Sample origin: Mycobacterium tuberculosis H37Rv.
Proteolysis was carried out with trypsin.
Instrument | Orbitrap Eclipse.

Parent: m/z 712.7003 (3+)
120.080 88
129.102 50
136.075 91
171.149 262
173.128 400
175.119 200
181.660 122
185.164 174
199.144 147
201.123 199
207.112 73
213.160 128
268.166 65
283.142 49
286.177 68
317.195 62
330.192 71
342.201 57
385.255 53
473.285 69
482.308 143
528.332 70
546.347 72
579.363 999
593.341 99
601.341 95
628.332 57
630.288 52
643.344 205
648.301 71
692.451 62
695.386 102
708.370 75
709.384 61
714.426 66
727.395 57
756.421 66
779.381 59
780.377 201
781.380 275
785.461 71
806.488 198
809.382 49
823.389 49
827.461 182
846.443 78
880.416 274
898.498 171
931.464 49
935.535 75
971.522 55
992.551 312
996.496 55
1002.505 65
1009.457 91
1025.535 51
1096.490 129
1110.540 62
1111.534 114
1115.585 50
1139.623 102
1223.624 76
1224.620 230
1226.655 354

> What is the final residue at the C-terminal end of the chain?
Arginine (R)

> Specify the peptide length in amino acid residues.
21 residues.

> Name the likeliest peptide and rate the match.
LVTAGGEVLSLSEGDDYLAAR 0.99

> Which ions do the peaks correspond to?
{"880.416": "y8", "175.119": "y1", "185.164": "a2", "1096.490": "y10", "213.160": "b2", "593.341": "y5", "1009.457": "y9", "136.075": "imm. Y", "708.370": "y6", "317.195": "y3", "709.384": "b8-H2O", "727.395": "b8", "628.332": "b7", "823.389": "y7"}
Likely interfering peptide: VVSFGENLPPPLR, 2+, precursor 712.90. Ions: b2 199.144, b3 286.177, y3 385.255, y4 482.308, y5 579.363, y7 806.488, y8 935.535, y9 992.551, y10 1139.623, y11 1226.655